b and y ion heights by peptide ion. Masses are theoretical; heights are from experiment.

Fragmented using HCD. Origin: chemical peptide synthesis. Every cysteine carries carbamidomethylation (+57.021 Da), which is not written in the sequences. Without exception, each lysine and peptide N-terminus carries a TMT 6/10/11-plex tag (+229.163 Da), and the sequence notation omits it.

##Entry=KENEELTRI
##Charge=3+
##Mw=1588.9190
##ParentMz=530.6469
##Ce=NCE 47
peak_mz=132.1019, int=9, ion=y1
peak_mz=288.2030, int=12, ion=y2
peak_mz=294.2177, int=18, ion=b1^2+
peak_mz=358.7390, int=31, ion=b2^2+
peak_mz=389.2507, int=48, ion=y3
peak_mz=415.7604, int=41, ion=b3^2+
peak_mz=480.2817, int=73, ion=b4^2+
peak_mz=502.3347, int=19, ion=y4
peak_mz=544.8030, int=100, ion=b5^2+
peak_mz=601.3451, int=17, ion=b6^2+
peak_mz=631.3774, int=12, ion=y5
peak_mz=651.8689, int=20, ion=b7^2+
peak_mz=760.4199, int=5, ion=y6
peak_mz=874.4629, int=7, ion=y7
peak_mz=1003.5055, int=6, ion=y8
peak_mz=1088.5988, int=5, ion=b5
$$$$

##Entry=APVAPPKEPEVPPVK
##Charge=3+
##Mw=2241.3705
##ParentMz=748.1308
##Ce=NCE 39
peak_mz=286.7021, int=4, ion=y3^2+
peak_mz=301.2073, int=64, ion=b1
peak_mz=335.2285, int=8, ion=y4^2+
peak_mz=376.2757, int=28, ion=y1
peak_mz=398.2601, int=6, ion=b2
peak_mz=475.3441, int=4, ion=y2
peak_mz=497.3285, int=22, ion=b3
peak_mz=560.3682, int=7, ion=b7^2+
peak_mz=568.3656, int=38, ion=b4
peak_mz=572.3969, int=27, ion=y3
peak_mz=624.8895, int=22, ion=b8^2+
peak_mz=665.4184, int=2, ion=b5
peak_mz=669.4497, int=100, ion=y4
peak_mz=673.4158, int=2, ion=b9^2+
peak_mz=737.9371, int=21, ion=b10^2+
peak_mz=740.9606, int=2, ion=y9^2+
peak_mz=768.5181, int=8, ion=y5
peak_mz=787.4713, int=9, ion=b11^2+
peak_mz=789.4870, int=8, ion=y10^2+
peak_mz=835.9977, int=1, ion=b12^2+
peak_mz=838.0134, int=27, ion=y11^2+
peak_mz=873.5319, int=4, ion=y12^2+
peak_mz=897.5607, int=1, ion=y6
peak_mz=971.5925, int=6, ion=y14^2+
peak_mz=994.6135, int=12, ion=y7
peak_mz=1123.6560, int=1, ion=y8
peak_mz=1248.7716, int=1, ion=b8
$$$$

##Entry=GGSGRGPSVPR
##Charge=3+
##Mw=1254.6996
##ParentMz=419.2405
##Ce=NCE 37
peak_mz=175.1190, int=100, ion=y1
peak_mz=272.1717, int=61, ion=y2
peak_mz=278.1661, int=17, ion=y5^2+
peak_mz=287.1917, int=7, ion=b1
peak_mz=322.6875, int=28, ion=b5^2+
peak_mz=344.2131, int=21, ion=b2
peak_mz=351.1982, int=10, ion=b6^2+
peak_mz=371.2401, int=17, ion=y3
peak_mz=431.2452, int=28, ion=b3
peak_mz=443.2406, int=68, ion=b8^2+
peak_mz=456.7541, int=5, ion=y9^2+
peak_mz=458.2722, int=71, ion=y4
peak_mz=485.2649, int=10, ion=y10^2+
peak_mz=488.2666, int=40, ion=b4
peak_mz=492.7748, int=21, ion=b9^2+
peak_mz=555.3250, int=59, ion=y5
peak_mz=612.3464, int=98, ion=y6
peak_mz=885.4740, int=6, ion=b8
$$$$

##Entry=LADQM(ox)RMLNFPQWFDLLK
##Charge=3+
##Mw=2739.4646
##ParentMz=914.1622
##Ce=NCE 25
peak_mz=343.2543, int=39, ion=b1
peak_mz=376.2757, int=100, ion=y1
peak_mz=414.2914, int=15, ion=b2
peak_mz=489.3598, int=31, ion=y2
peak_mz=529.3184, int=92, ion=b3
peak_mz=602.4438, int=90, ion=y3
peak_mz=638.3686, int=36, ion=y8^2+
peak_mz=659.8441, int=37, ion=b9^2+
peak_mz=717.4708, int=44, ion=y4
peak_mz=733.3783, int=65, ion=b10^2+
peak_mz=845.9340, int=46, ion=b12^2+
peak_mz=864.5392, int=52, ion=y5
peak_mz=938.9736, int=40, ion=b13^2+
peak_mz=1012.5078, int=29, ion=b14^2+
peak_mz=1050.6185, int=25, ion=y6
peak_mz=1070.0212, int=86, ion=b15^2+
peak_mz=1106.5841, int=67, ion=y15^2+
peak_mz=1183.1053, int=30, ion=b17^2+
peak_mz=1275.7299, int=33, ion=y8
$$$$

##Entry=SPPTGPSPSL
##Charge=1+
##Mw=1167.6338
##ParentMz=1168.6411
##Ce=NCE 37
peak_mz=219.1339, int=6, ion=y2
peak_mz=316.1867, int=83, ion=y3
peak_mz=317.2022, int=71, ion=b1
peak_mz=403.2187, int=8, ion=y4
peak_mz=414.2550, int=9, ion=b2
peak_mz=500.2715, int=12, ion=y5
peak_mz=511.3078, int=2, ion=b3
peak_mz=557.2930, int=14, ion=y6
peak_mz=612.3555, int=19, ion=b4
peak_mz=658.3406, int=5, ion=y7
peak_mz=669.3769, int=18, ion=b5
peak_mz=755.3934, int=28, ion=y8
peak_mz=766.4297, int=1, ion=b6
peak_mz=852.4462, int=100, ion=y9
peak_mz=853.4617, int=9, ion=b7
peak_mz=1037.5465, int=1, ion=b9
$$$$

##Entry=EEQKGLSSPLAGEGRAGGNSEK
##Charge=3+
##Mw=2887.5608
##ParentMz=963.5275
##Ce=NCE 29
peak_mz=359.2128, int=12, ion=b1
peak_mz=376.2757, int=27, ion=y1
peak_mz=488.2554, int=15, ion=b2
peak_mz=505.3183, int=3, ion=y2
peak_mz=515.8003, int=2, ion=b5^2+
peak_mz=552.8016, int=37, ion=y9^2+
peak_mz=572.3423, int=5, ion=b6^2+
peak_mz=592.3503, int=7, ion=y3
peak_mz=615.8583, int=5, ion=b7^2+
peak_mz=616.3140, int=6, ion=b3
peak_mz=617.3229, int=5, ion=y10^2+
peak_mz=645.8336, int=4, ion=y11^2+
peak_mz=659.3744, int=9, ion=b8^2+
peak_mz=681.3522, int=3, ion=y12^2+
peak_mz=763.4147, int=3, ion=y5
peak_mz=764.4427, int=8, ion=b10^2+
peak_mz=786.4206, int=10, ion=y14^2+
peak_mz=799.9614, int=5, ion=b11^2+
peak_mz=820.4362, int=10, ion=y6
peak_mz=828.4720, int=3, ion=b12^2+
peak_mz=829.9366, int=5, ion=y15^2+
peak_mz=873.4526, int=9, ion=y16^2+
peak_mz=891.4733, int=17, ion=y7
peak_mz=892.9933, int=5, ion=b13^2+
peak_mz=929.9946, int=4, ion=y17^2+
peak_mz=958.5054, int=100, ion=y18^2+
peak_mz=973.5718, int=11, ion=b4
peak_mz=999.5546, int=5, ion=b15^2+
peak_mz=1030.5934, int=7, ion=b5
peak_mz=1104.5959, int=5, ion=y9
peak_mz=1137.1343, int=6, ion=y19^2+
peak_mz=1143.6774, int=6, ion=b6
peak_mz=1192.6322, int=5, ion=b20^2+
peak_mz=1201.1636, int=6, ion=y20^2+
peak_mz=1230.7095, int=6, ion=b7
peak_mz=1257.1534, int=8, ion=b21^2+
peak_mz=1265.6849, int=4, ion=y21^2+
peak_mz=1290.6599, int=7, ion=y11
peak_mz=1317.7415, int=6, ion=b8
peak_mz=1571.8339, int=5, ion=y14
peak_mz=1598.9154, int=4, ion=b11
peak_mz=1784.9795, int=6, ion=b13
$$$$

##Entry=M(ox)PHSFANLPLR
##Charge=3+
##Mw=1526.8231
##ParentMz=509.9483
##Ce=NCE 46
peak_mz=175.1190, int=100, ion=y1
peak_mz=193.1315, int=5, ion=y3^2+
peak_mz=288.2030, int=11, ion=y2
peak_mz=306.1623, int=29, ion=b3^2+
peak_mz=349.6783, int=16, ion=b4^2+
peak_mz=377.2056, int=64, ion=b1
peak_mz=385.2558, int=58, ion=y3
peak_mz=423.2125, int=4, ion=b5^2+
peak_mz=458.7310, int=4, ion=b6^2+
peak_mz=474.2584, int=4, ion=b2
peak_mz=498.3398, int=22, ion=y4
peak_mz=611.3173, int=4, ion=b3
peak_mz=612.3828, int=30, ion=y5
peak_mz=683.4199, int=57, ion=y6
peak_mz=830.4883, int=30, ion=y7
peak_mz=917.5203, int=38, ion=y8
$$$$

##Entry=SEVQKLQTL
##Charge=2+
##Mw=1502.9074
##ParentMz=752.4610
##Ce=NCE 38
peak_mz=132.1019, int=4, ion=y1
peak_mz=233.1496, int=5, ion=y2
peak_mz=317.2022, int=27, ion=b1
peak_mz=361.2082, int=2, ion=y3
peak_mz=446.2448, int=63, ion=b2
peak_mz=515.8185, int=73, ion=b5^2+
peak_mz=545.3132, int=30, ion=b3
peak_mz=572.3605, int=61, ion=b6^2+
peak_mz=636.3898, int=100, ion=b7^2+
peak_mz=673.3718, int=30, ion=b4
peak_mz=686.9136, int=31, ion=b8^2+
peak_mz=831.5501, int=14, ion=y5
peak_mz=959.6087, int=13, ion=y6
peak_mz=1030.6298, int=4, ion=b5
peak_mz=1058.6771, int=9, ion=y7
peak_mz=1143.7137, int=4, ion=b6
peak_mz=1187.7197, int=6, ion=y8
$$$$

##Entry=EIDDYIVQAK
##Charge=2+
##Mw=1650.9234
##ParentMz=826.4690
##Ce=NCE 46
peak_mz=359.2128, int=54, ion=b1
peak_mz=376.2757, int=22, ion=y1
peak_mz=447.3128, int=17, ion=y2
peak_mz=472.2969, int=11, ion=b2
peak_mz=575.3714, int=9, ion=y3
peak_mz=587.3238, int=27, ion=b3
peak_mz=674.4398, int=6, ion=y4
peak_mz=702.3508, int=100, ion=b4
peak_mz=787.5239, int=1, ion=y5
peak_mz=865.4141, int=27, ion=b5
peak_mz=978.4982, int=8, ion=b6
peak_mz=1077.5665, int=2, ion=b7
$$$$

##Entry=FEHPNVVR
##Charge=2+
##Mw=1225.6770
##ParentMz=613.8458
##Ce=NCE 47
peak_mz=175.1190, int=63, ion=y1
peak_mz=274.1874, int=9, ion=y2
peak_mz=370.7001, int=5, ion=b4^2+
peak_mz=373.2558, int=7, ion=y3
peak_mz=377.2386, int=36, ion=b1
peak_mz=427.7216, int=30, ion=b5^2+
peak_mz=477.2558, int=2, ion=b6^2+
peak_mz=487.2987, int=6, ion=y4
peak_mz=506.2812, int=100, ion=b2
peak_mz=584.3515, int=40, ion=y5
peak_mz=643.3401, int=81, ion=b3
peak_mz=721.4104, int=23, ion=y6
peak_mz=850.4530, int=6, ion=y7
peak_mz=854.4358, int=6, ion=b5
$$$$

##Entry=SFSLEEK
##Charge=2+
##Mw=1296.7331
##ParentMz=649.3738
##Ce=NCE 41
peak_mz=317.2022, int=100, ion=b1
peak_mz=376.2757, int=96, ion=y1
peak_mz=464.2707, int=57, ion=b2
peak_mz=505.3183, int=87, ion=y2
peak_mz=551.3027, int=100, ion=b3
peak_mz=634.3609, int=67, ion=y3
peak_mz=664.3867, int=54, ion=b4
peak_mz=747.4450, int=36, ion=y4
peak_mz=793.4293, int=84, ion=b5
peak_mz=834.4770, int=53, ion=y5
peak_mz=922.4719, int=47, ion=b6
peak_mz=981.5454, int=33, ion=y6
$$$$

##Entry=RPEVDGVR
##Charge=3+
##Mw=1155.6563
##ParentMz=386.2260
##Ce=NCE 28
peak_mz=175.1190, int=38, ion=y1
peak_mz=193.6393, int=13, ion=b1^2+
peak_mz=223.6215, int=2, ion=y4^2+
peak_mz=273.1557, int=2, ion=y5^2+
peak_mz=274.1874, int=2, ion=y2
peak_mz=306.6870, int=23, ion=b3^2+
peak_mz=331.2088, int=76, ion=y3
peak_mz=356.2212, int=5, ion=b4^2+
peak_mz=413.7346, int=100, ion=b5^2+
peak_mz=442.2454, int=54, ion=b6^2+
peak_mz=446.2358, int=51, ion=y4
peak_mz=491.7796, int=40, ion=b7^2+
peak_mz=545.3042, int=20, ion=y5
peak_mz=674.3468, int=3, ion=y6
peak_mz=771.3995, int=8, ion=y7
peak_mz=883.4835, int=6, ion=b6
$$$$

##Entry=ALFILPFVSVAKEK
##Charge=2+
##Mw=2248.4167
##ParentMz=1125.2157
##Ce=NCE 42
peak_mz=301.2073, int=41, ion=b1
peak_mz=376.2757, int=12, ion=y1
peak_mz=414.2914, int=56, ion=b2
peak_mz=505.3183, int=6, ion=y2
peak_mz=561.3598, int=100, ion=b3
peak_mz=609.8947, int=1, ion=y7^2+
peak_mz=674.4438, int=47, ion=b4
peak_mz=731.9553, int=4, ion=y9^2+
peak_mz=787.5280, int=18, ion=b5
peak_mz=862.5762, int=9, ion=y3
peak_mz=933.6133, int=12, ion=y4
peak_mz=1032.6818, int=3, ion=y5
peak_mz=1119.7137, int=7, ion=y6
peak_mz=1218.7822, int=2, ion=y7
peak_mz=1462.9033, int=10, ion=y9
peak_mz=1575.9874, int=1, ion=y10
$$$$

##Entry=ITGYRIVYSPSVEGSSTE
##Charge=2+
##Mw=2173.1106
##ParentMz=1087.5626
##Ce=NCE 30
peak_mz=148.0604, int=17, ion=y1
peak_mz=249.1081, int=54, ion=y2
peak_mz=336.1401, int=15, ion=y3
peak_mz=343.2543, int=76, ion=b1
peak_mz=423.1722, int=5, ion=y4
peak_mz=444.3019, int=24, ion=b2
peak_mz=480.1936, int=9, ion=y5
peak_mz=501.3234, int=8, ion=b3
peak_mz=609.2362, int=22, ion=y6
peak_mz=641.8715, int=17, ion=b9^2+
peak_mz=664.3867, int=6, ion=b4
peak_mz=690.3979, int=5, ion=b10^2+
peak_mz=708.3046, int=5, ion=y7
peak_mz=733.9139, int=34, ion=b11^2+
peak_mz=783.4481, int=32, ion=b12^2+
peak_mz=820.4879, int=8, ion=b5
peak_mz=847.9694, int=100, ion=b13^2+
peak_mz=876.4801, int=45, ion=b14^2+
peak_mz=892.3894, int=27, ion=y9
peak_mz=919.9962, int=58, ion=b15^2+
peak_mz=933.5719, int=5, ion=b6
peak_mz=963.5121, int=39, ion=b16^2+
peak_mz=979.4214, int=10, ion=y10
peak_mz=1014.0360, int=24, ion=b17^2+
peak_mz=1032.6404, int=13, ion=b7
peak_mz=1142.4847, int=2, ion=y11
peak_mz=1195.7036, int=12, ion=b8
peak_mz=1282.7357, int=12, ion=b9
peak_mz=1565.8889, int=1, ion=b12
$$$$